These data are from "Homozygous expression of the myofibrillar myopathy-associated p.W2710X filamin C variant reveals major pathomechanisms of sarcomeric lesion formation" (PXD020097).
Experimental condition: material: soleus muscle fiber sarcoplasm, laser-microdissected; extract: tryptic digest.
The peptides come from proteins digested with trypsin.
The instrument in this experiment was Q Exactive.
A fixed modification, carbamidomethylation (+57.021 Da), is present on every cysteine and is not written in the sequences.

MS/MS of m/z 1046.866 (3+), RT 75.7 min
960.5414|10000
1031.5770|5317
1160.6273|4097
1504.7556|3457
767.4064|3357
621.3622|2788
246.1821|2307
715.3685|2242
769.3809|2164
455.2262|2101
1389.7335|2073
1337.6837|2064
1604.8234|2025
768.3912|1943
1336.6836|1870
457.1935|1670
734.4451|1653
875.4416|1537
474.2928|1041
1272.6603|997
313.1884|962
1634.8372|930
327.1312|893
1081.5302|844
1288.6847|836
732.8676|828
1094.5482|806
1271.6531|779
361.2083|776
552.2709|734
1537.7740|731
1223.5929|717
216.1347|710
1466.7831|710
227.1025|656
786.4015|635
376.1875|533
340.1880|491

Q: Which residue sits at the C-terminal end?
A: Lysine (K).

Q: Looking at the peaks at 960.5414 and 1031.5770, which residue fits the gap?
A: The two peaks differ by 71.0356; this matches alanine (A), residue mass 71.0371.

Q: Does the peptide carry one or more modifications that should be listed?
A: Yes. Reportable: cyclisation to pyroglutamate on the N-terminus.

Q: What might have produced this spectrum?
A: [Gln->pyro-Glu]-QGASKPSKPTEEIQAVDTQEAPEIFLDVK
Conf.: very strong

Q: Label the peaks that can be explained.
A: 216.1347 (internal-SK), 227.1025 (internal-PE), 246.1821 (y(2)), 313.1884 (internal-SKP), 327.1312 (b(4)), 340.1880 (internal-PEI), 361.2083 (y(3)), 376.1875 (internal-FLD), 455.2262 (b(5)), 457.1935 (internal-PTEE), 474.2928 (y(4)), 621.3622 (y(5)), 715.3685 (internal-PEIFLD), 732.8676 (b(14)++), 734.4451 (y(6)), 767.4064 (b(8)), 768.3912 (b(15)++), 875.4416 (b(17)++), 960.5414 (y(8)), 1031.5770 (y(9)), 1081.5302 (b(21)-NH3++), 1094.5482 (b(11)), 1160.6273 (y(10)), 1223.5929 (b(12)), 1271.6531 (y(11)-NH3), 1272.6603 (y(11)-NH3 isotope), 1288.6847 (y(11)), 1336.6836 (b(13)), 1337.6837 (b(13) isotope), 1389.7335 (y(12)), 1504.7556 (y(13)), 1634.8372 (b(16))

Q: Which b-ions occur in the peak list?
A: b4, b5, b8, b11, b12, b13, b14, b15, b16 and b17.

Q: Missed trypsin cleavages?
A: No missed sites.

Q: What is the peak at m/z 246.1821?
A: The ion at m/z 246.1821 is y(2), corresponding to the last 2 residues (VK), charge 1+.

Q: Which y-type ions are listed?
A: y2, y3, y4, y5, y6, y8, y9, y10, y11, y12 and y13.